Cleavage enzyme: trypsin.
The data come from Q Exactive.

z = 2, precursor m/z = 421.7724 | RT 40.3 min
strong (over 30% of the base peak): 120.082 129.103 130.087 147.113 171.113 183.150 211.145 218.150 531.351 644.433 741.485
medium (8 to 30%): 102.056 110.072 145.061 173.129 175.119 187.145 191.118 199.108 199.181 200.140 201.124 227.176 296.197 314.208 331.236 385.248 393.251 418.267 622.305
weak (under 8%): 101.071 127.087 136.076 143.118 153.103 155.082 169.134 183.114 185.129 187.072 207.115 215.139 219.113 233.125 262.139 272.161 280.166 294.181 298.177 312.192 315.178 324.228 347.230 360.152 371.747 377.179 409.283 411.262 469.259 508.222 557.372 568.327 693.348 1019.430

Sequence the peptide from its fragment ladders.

A neutral mass of 841.530 Da follows from the precursor at m/z 421.7724 with charge 2+.

Here is the y series, read from the C-terminus and starting from water plus a proton (19.018):
y1 147.113: +128.095 = K
y2 218.150: +71.037 = A
y3 331.236: +113.086 = L/I
y4 418.267: +87.031 = S
y5 531.351: +113.084 = L/I
y6 644.433: +113.082 = L/I
y7 741.485: +97.052 = P
Step from the last y ion to MH+: 101.05 = T

b ions read from the N-terminal end; the starting point is a proton (1.007):
b2 199.108: +198.101 = a gap that fits P + T (order open)
b3 312.192: +113.084 = L/I

Spectrum assigned to TPILSIAK (calc. 841.527 Da). Caveat: nothing in these steps tells L from I.

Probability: 99%
Annotation: 129.103 [y1-H2O] | 130.087 [y1-NH3] | 147.113 [y1] | 171.113 [a2] | 199.108 [b2] | 200.140 [y2-H2O] | 201.124 [y2-NH3] | 218.150 [y2] | 272.161 [int SIA] | 294.181 [b3-H2O] | 312.192 [b3] | 314.208 [y3-NH3] | 324.228 [int PIL] | 331.236 [y3] | 385.248 [int LSIA] | 411.262 [int PILS] | 418.267 [y4] | 531.351 [y5] | 644.433 [y6] | 741.485 [y7]